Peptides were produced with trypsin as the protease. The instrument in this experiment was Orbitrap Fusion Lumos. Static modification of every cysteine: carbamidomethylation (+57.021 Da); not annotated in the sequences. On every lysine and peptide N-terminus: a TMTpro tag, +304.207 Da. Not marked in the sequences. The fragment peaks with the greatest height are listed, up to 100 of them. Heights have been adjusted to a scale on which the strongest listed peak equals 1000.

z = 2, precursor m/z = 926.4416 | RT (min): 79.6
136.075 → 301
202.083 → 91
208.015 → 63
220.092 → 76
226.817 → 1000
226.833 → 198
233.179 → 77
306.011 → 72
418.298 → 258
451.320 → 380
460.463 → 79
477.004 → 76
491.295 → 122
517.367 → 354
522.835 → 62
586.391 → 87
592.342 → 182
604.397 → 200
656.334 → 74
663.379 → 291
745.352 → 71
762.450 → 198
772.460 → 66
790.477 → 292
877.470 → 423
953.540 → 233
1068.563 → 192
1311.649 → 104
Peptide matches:
  LVSWYDNETGYSN	99%
Mods: only the fixed ones
Formula: C77[13C]7H119N17[15N]2O28
Intensity explained: 40%
Backbone bonds with an ion: 8 of 12
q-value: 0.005
Stretches of unproven order: N7-E8, T9-Y11, S12-N13
Peaks accounted for: 220.092 = y2, 418.298 = b1, 517.367 = b2, 604.397 = b3, 790.477 = b4, 953.540 = b5, 1068.563 = b6, 1311.649 = b8, 202.083 = y2-H2O, 586.391 = b3-H2O, 772.460 = b4-H2O, 136.075 = immonium Y